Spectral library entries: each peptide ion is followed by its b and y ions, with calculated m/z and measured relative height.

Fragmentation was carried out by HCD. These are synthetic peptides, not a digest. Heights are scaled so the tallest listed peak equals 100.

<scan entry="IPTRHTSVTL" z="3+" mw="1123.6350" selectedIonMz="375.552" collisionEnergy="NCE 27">
<peak_mz>132.102 211.144 233.150 353.703 397.219 446.754 497.277 506.283 605.352 706.399 793.432 892.500</peak_mz>
<i>100 3 27 17 83 63 59 13 6 5 17 13</i>
<annotation>"y1+" "b2+" "y2+" "b6++" "b7++" "b8++" "b9++" "y9++" "b5+" "b6+" "b7+" "b8+"</annotation>
</scan>

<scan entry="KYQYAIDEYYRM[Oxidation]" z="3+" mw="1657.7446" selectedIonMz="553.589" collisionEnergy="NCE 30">
<peak_mz>166.053 243.112 292.166 322.154 324.644 327.666 420.224 485.218 503.221 583.287 648.281 654.325 747.357 767.409 777.324 882.436 892.351 1005.435 1011.478 1174.542</peak_mz>
<i>18 4 4 26 13 8 23 86 2 39 77 100 3 28 34 26 67 7 17 2</i>
<annotation>"y1+" "y3++" "b2+" "y2+" "y4++" "b5++" "b3+" "y3+" "y7++" "b4+" "y4+" "b5+" "b11++" "b6+" "y5+" "b7+" "y6+" "y7+" "b8+" "b9+"</annotation>
</scan>

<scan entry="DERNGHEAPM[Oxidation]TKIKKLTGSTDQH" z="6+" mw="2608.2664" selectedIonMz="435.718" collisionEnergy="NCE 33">
<peak_mz>156.077 200.085 245.077 250.609 284.135 294.125 355.154 399.162 401.178 419.676 455.194 500.210 503.720 572.242 577.238 627.762 709.301 838.344 909.381</peak_mz>
<i>100 2 1 4 13 2 27 30 3 34 53 4 3 7 4 2 7 3 7</i>
<annotation>"y1+" "y3++" "b2+" "y4++" "y2+" "y5++" "b6++" "y3+" "b3+" "b7++" "b8++" "y4+" "b9++" "b5+" "b10++" "b11++" "b6+" "b7+" "b8+"</annotation>
</scan>

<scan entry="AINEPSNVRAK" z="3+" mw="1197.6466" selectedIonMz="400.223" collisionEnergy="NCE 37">
<peak_mz>147.113 185.128 218.150 299.171 337.701 374.251 386.227 473.319 587.362 674.394 771.447 900.490</peak_mz>
<i>4 14 4 3 4 11 25 13 23 68 100 3</i>
<annotation>"y1+" "b2+" "y2+" "b3+" "y6++" "y3+" "y7++" "y4+" "y5+" "y6+" "y7+" "y8+"</annotation>
</scan>

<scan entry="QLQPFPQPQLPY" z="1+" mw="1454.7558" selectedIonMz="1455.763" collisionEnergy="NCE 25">
<peak_mz>370.208 392.218 467.261 614.330 617.329 711.382 839.441 842.441 936.494 1064.552 1086.562 1177.636 1214.620</peak_mz>
<i>4 3 4 8 52 7 42 100 10 15 100 77 15</i>
<annotation>"b3+" "y3+" "b4+" "b5+" "y5+" "b6+" "b7+" "y7+" "b8+" "b9+" "y9+" "b10+" "y10+"</annotation>
</scan>

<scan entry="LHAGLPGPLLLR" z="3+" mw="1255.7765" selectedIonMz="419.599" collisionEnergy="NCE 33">
<peak_mz>175.119 201.147 251.150 288.203 295.176 306.216 322.187 323.687 334.726 372.214 379.209 383.253 401.287 492.293 514.371 589.346 611.424 646.367 668.445 765.498 856.504</peak_mz>
<i>28 1 33 23 5 67 14 3 1 2 44 20 89 100 77 1 61 49 60 6 2</i>
<annotation>"y1+" "y3++" "b2+" "y2+" "b6++" "y5++" "b3+" "b7++" "y6++" "b8++" "b4+" "y7++" "y3+" "b5+" "y4+" "b6+" "y5+" "b7+" "y6+" "y7+" "b9+"</annotation>
</scan>

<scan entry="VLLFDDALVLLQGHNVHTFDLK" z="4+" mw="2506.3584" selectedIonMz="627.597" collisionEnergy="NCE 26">
<peak_mz>147.113 213.160 260.197 326.244 487.259 507.944 522.292 540.967 555.788 584.299 623.340 648.328 679.025 703.366 704.870 728.048 760.399 761.412 765.743 774.403 803.437 810.946 859.467 867.489 887.487 903.007 960.521 973.510 986.556 1018.034 1091.568 1110.569 1167.591 1295.649 1620.886</peak_mz>
<i>7 97 42 14 2 5 3 2 6 13 5 19 10 2 41 31 8 78 34 12 5 69 5 37 15 13 32 5 5 100 38 3 5 3 2</i>
<annotation>"y1+" "b2+" "y2+" "b3+" "y8++" "y13+++" "y4+" "y14+++" "y9++" "y10++" "y5+" "y11++" "y18+++" "b6+" "y12++" "y19+++" "y6+" "y13++" "y20+++" "b7+" "y21+++" "y14++" "y7+" "y15++" "b8+" "y16++" "y17++" "y8+" "b9+" "y18++" "y19++" "y9+" "y10+" "y11+" "y14+"</annotation>
</scan>

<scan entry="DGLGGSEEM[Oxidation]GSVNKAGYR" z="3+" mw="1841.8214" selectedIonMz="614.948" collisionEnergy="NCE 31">
<peak_mz>173.056 175.119 286.140 338.182 343.161 395.204 404.227 466.241 476.254 549.772 594.336 678.814 708.379 722.330 750.841 779.352 807.447 835.894 894.479 951.501 1098.536 1227.579</peak_mz>
<i>10 8 10 1 3 11 2 12 4 11 6 9 10 9 22 100 6 3 6 17 7 2</i>
<annotation>"b2+" "y1+" "b3+" "y2+" "b4+" "y3+" "y7++" "y4+" "y9++" "y10++" "y5+" "y12++" "y6+" "y13++" "y14++" "y15++" "y7+" "y16++" "y8+" "y9+" "y10+" "y11+"</annotation>
</scan>

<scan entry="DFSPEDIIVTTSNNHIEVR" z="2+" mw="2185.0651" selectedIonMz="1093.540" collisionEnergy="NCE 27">
<peak_mz>175.119 263.103 274.187 350.135 403.230 516.314 576.230 653.373 691.257 691.873 748.415 767.416 804.341 805.928 881.459 917.425 918.976 962.492 968.491 1016.494 1036.026 1069.538 1117.541 1170.586 1269.655 1382.739 1495.823 1670.766 1836.945</peak_mz>
<i>17 7 15 6 21 12 5 10 17 6 8 5 45 9 11 32 60 13 26 14 15 43 9 100 82 56 10 6 5</i>
<annotation>"y1+" "b2+" "y2+" "b3+" "y3+" "y4+" "b5+" "y5+" "b6+" "y12++" "y13++" "y6+" "b7+" "y14++" "y7+" "b8+" "y16++" "y17++" "y8+" "b9+" "y18++" "y9+" "b10+" "y10+" "y11+" "y12+" "y13+" "b15+" "y16+"</annotation>
</scan>

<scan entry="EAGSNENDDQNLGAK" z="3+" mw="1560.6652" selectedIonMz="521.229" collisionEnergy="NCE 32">
<peak_mz>147.113 218.150 258.108 275.171 388.255 459.183 502.298 630.357 745.384 860.411 974.454</peak_mz>
<i>36 31 16 100 61 11 55 37 33 43 13</i>
<annotation>"y1+" "y2+" "b3+" "y3+" "y4+" "b5+" "y5+" "y6+" "y7+" "y8+" "y9+"</annotation>
</scan>

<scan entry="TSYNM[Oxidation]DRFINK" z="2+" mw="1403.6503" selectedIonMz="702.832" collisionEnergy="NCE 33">
<peak_mz>147.113 189.087 261.156 339.208 374.240 466.193 516.216 521.308 527.261 608.793 652.309 677.409 792.436 884.357 1031.425 1053.515 1144.509 1216.578 1258.552</peak_mz>
<i>54 45 100 4 13 6 5 6 15 23 22 35 29 13 21 45 21 11 7</i>
<annotation>"y1+" "b2+" "y2+" "y5++" "y3+" "b4+" "b8++" "y4+" "y8++" "y9++" "y10++" "y5+" "y6+" "b7+" "b8+" "y8+" "b9+" "y9+" "b10+"</annotation>
</scan>

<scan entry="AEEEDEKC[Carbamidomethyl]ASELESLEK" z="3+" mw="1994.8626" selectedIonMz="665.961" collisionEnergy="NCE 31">
<peak_mz>147.113 201.087 276.155 330.130 389.239 476.271 583.274 605.314 647.321 711.843 718.398 769.356 833.877 847.441 898.399 934.473 1005.510 1165.541</peak_mz>
<i>100 82 18 10 14 35 9 49 22 35 72 33 27 40 87 49 14 29</i>
<annotation>"y1+" "b2+" "y2+" "b3+" "y3+" "y4+" "y10++" "y5+" "y11++" "y12++" "y6+" "y13++" "y14++" "y7+" "y15++" "y8+" "y9+" "y10+"</annotation>
</scan>

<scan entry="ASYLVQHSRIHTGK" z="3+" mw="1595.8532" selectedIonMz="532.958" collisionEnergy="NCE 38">
<peak_mz>147.113 159.076 204.134 305.182 322.140 399.733 435.224 442.241 468.262 521.775 532.291 534.292 555.325 578.317 581.826 638.368 646.847 662.351 719.899 763.415 798.458 935.517 1063.576 1162.644 1275.728</peak_mz>
<i>18 35 31 55 15 7 4 17 43 1 42 2 8 2 100 87 6 2 37 24 37 60 30 11 2</i>
<annotation>"y1+" "b2+" "y2+" "y3+" "b3+" "y7++" "b4+" "y4+" "y8++" "b9++" "y9++" "b5+" "y5+" "b10++" "y10++" "y11++" "b11++" "b6+" "y12++" "y13++" "y7+" "y8+" "y9+" "y10+" "y11+"</annotation>
</scan>

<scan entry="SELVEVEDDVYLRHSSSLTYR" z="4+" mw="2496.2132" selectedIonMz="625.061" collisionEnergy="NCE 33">
<peak_mz>175.119 217.082 330.166 338.182 429.234 532.943 552.314 553.789 558.277 610.331 639.346 647.322 690.336 691.862 723.359 726.378 741.397 798.910 813.410 856.424 920.945 970.479 1035.000 1084.535</peak_mz>
<i>14 100 41 2 6 3 3 9 4 15 6 24 20 44 5 6 30 33 8 47 73 51 40 9</i>
<annotation>"y1+" "b2+" "b3+" "y2+" "b4+" "y13+++" "y4+" "y9++" "b5+" "y10++" "y5+" "y16+++" "y17+++" "y11++" "y18+++" "y6+" "y12++" "y13++" "y7+" "y14++" "y15++" "y16++" "y17++" "y18++"</annotation>
</scan>